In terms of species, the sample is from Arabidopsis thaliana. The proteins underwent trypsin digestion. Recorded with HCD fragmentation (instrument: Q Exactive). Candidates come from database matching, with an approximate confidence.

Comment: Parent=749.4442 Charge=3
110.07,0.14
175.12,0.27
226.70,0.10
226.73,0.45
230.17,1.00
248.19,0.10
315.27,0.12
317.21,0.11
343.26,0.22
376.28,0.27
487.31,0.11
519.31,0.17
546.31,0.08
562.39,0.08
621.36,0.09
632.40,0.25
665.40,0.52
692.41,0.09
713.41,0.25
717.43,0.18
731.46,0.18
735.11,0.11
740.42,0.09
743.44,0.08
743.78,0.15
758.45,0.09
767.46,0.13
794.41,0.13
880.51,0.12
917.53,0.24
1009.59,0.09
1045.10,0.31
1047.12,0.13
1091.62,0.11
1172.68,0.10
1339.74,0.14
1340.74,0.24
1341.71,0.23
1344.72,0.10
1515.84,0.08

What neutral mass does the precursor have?
The expression (m/z − 1.00728) × 3 evaluates to 2245.311 Da.

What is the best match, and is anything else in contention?
(+229.16)-STTIVADASTK(+229.16)PEIQAR
Confidence: 99%
Other candidates: nothing close

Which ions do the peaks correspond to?
230.17,tag ion
665.40,y10 2+
175.12,y1
632.40,b4
713.41,y6
917.53,b7
731.46,b5
519.31,b3
743.78,parent-NH3 3+
767.46,b11 2+
880.51,b13 2+
487.31,y4
317.21,b1
621.36,y9-NH3 2+
758.45,b11-H2O 2+
743.44,parent-H2O 3+
1515.84,y12